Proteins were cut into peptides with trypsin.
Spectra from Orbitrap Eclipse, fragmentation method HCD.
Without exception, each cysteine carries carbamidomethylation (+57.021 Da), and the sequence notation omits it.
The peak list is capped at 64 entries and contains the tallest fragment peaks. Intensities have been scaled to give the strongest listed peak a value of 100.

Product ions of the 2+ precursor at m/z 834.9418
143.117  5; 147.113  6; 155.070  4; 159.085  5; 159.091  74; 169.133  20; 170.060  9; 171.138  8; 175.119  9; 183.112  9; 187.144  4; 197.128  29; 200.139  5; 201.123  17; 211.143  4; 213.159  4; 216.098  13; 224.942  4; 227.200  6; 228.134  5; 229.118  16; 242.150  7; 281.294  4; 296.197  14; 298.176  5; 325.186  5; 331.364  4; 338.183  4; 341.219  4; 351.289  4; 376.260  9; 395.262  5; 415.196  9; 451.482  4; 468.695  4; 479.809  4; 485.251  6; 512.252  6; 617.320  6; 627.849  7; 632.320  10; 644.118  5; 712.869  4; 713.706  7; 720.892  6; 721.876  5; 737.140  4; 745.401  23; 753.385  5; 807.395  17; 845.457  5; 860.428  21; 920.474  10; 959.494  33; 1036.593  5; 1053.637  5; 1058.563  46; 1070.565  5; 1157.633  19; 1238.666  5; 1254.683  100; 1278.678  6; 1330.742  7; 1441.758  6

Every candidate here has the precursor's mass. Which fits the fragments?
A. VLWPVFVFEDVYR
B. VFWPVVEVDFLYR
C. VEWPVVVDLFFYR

C.

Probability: 99%
Annotation:
1254.683	y(10)
159.091	W immonium
1058.563	y(8)
959.494	y(7)
197.128	int(PV)
745.401	y(5)
860.428	y(6)
169.133	int(PV-CO)
1157.633	y(9)
201.123	a(2)
229.118	b(2)
296.197	int(PVV)
632.320	y(4)
175.119	y(1)
415.196	b(3)
627.849	y(10)++
485.251	y(3)
512.252	b(4)
720.892	y(11)++
395.262	int(PVVV)
338.183	y(2)